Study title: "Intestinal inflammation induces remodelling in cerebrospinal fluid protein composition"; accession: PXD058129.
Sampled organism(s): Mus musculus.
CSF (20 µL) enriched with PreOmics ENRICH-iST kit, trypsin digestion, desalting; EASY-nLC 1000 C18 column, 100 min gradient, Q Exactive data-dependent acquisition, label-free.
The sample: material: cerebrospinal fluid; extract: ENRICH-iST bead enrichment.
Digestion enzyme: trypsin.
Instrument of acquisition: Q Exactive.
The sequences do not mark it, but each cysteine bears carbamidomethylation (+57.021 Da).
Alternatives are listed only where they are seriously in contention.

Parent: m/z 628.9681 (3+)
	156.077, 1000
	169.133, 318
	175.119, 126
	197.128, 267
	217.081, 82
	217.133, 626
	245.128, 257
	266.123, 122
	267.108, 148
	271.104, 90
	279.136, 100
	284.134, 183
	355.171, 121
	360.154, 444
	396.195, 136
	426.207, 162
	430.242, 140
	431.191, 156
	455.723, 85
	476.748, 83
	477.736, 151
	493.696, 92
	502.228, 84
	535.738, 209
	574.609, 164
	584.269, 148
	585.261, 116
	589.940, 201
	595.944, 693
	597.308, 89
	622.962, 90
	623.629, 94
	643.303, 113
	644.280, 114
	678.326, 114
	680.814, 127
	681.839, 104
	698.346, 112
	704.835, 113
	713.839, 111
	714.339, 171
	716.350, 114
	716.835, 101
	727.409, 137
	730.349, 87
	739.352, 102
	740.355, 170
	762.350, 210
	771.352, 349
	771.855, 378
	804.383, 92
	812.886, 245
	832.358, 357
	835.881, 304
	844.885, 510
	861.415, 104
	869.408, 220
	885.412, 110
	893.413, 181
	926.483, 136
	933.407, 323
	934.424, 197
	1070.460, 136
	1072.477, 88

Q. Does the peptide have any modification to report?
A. Yes, as follows: oxidation on M14.

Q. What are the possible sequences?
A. VPFDAATLHTSTAM(ox)AAQH (high, 99%)

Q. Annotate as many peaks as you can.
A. y1 (156.077) | a2 (169.133) | b2 (197.128) | int. PF-CO (217.133) | int. PF (245.128) | y2-H2O (266.123) | y2-NH3 (267.108) | y2 (284.134) | y3 (355.171) | int. PFD (360.154) | y4 (426.207) | int. PFDA (431.191) | b9(2+) (476.748) | int. PFDAA (502.228) | y10(2+) (535.738) | y17(3+) (595.944) | p-H2O(3+) (622.962) | y6 (644.280) | y13(2+) (678.326) | y14-CH4SO(2+) (681.839) | y14-H2O(2+) (704.835) | y14(2+) (713.839) | y14(2+) isotope (714.339) | b14(2+) (730.349) | y15-CH4SO(2+) (739.352) | y15-H2O(2+) (762.350) | y15(2+) (771.352) | y15(2+) isotope (771.855) | y16-CH4SO(2+) (812.886) | y8 (832.358) | y16-H2O(2+) (835.881) | y16(2+) (844.885) | y17-CH4SO(2+) (861.415) | y9-CH4SO (869.408) | y17(2+) (893.413) | y9 (933.407) | y10 (1070.460)